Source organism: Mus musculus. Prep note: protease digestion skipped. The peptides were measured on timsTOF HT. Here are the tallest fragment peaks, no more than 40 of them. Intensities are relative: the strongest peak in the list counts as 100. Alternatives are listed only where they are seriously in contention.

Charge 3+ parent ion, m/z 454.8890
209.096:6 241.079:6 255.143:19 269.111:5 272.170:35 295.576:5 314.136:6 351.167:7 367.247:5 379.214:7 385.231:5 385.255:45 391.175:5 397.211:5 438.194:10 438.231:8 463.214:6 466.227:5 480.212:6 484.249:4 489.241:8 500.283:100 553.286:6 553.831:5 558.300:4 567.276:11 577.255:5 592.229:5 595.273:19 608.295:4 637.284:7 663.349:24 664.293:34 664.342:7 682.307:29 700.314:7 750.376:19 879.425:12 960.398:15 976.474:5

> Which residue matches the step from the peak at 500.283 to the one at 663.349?
Peak-to-peak difference 163.066; matches tyrosine (Y), residue mass 163.063.

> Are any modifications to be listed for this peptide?
No modifications to list.

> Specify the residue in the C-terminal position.
Arginine, i.e. R.

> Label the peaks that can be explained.
272.170 y(2) +PR
385.255 y(3) +I
500.283 y(4) +D
663.349 y(5) +Y
750.376 y(6) +S
879.425 y(7) +E
976.474 y(8) +P
484.249 b(4)
700.314 b(6) +ES
255.143 y(2)-17
367.247 y(3)-18
608.295 y(10)-18^2+
241.079 b(2)-18
466.227 b(4)-18
595.273 b(5)-18
682.307 b(6)-18
960.398 b(8)-18
314.136 int. PES
592.229 int. PESYD

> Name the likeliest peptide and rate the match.
EEKPESYDIPR
Conf.: 99%

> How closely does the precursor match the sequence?
Error in ppm: -0.8 (calculated m/z 454.8894).

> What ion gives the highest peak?
At m/z 500.283 the ion is y(4), which denotes the last 4 residues (DIPR), charge 1+.

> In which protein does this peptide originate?
Heme A synthase COX15 (Cox15, Q8BJ03), residues 210 to 220.

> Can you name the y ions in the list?
y2, y3, y4, y5, y6, y7 and y8.